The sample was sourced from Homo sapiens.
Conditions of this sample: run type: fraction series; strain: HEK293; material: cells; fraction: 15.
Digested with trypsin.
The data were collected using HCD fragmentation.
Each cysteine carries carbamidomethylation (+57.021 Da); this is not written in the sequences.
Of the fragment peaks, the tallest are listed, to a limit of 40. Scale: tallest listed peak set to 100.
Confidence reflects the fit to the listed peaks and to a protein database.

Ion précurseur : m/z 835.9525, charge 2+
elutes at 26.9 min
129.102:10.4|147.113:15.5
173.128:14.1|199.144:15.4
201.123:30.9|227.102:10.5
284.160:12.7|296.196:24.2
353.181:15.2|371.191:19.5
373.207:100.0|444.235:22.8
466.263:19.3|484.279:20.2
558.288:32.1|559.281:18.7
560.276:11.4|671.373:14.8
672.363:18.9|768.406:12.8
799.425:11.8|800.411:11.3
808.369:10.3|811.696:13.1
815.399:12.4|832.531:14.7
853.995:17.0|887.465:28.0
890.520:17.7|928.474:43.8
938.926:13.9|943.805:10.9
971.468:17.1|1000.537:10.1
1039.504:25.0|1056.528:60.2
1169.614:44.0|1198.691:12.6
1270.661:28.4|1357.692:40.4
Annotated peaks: y1 +K = 147.113; y3 +PE = 373.207; y5 +GQ = 558.288; y6 +L = 671.373; y7 +Q[Deamidated] = 800.411; y8 +Q = 928.474; y9 +Q = 1056.528; y10 +L = 1169.614; y11 +T = 1270.661; y12 +S = 1357.692; b2 +IS = 201.123; b9 = 1000.537; y1-H2O = 129.102; y9-NH3 = 1039.504; b3-H2O = 296.196; b5-H2O = 484.279; a2 = 173.128; internal PE = 227.102; internal QQ[Deamidated]L = 371.191
Peptide call: ISLSTLQQQ[Deamidated]LGQPEK
Conf.: tentative
Competing matches: ISLSTLQQ[Deamidated]QLGQPEK [tentative]
Localization is not certain.
Source protein: General transcription factor 3C polypeptide 3 (GTF3C3, Q9Y5Q9)
Location: 494-508
Organism: Homo sapiens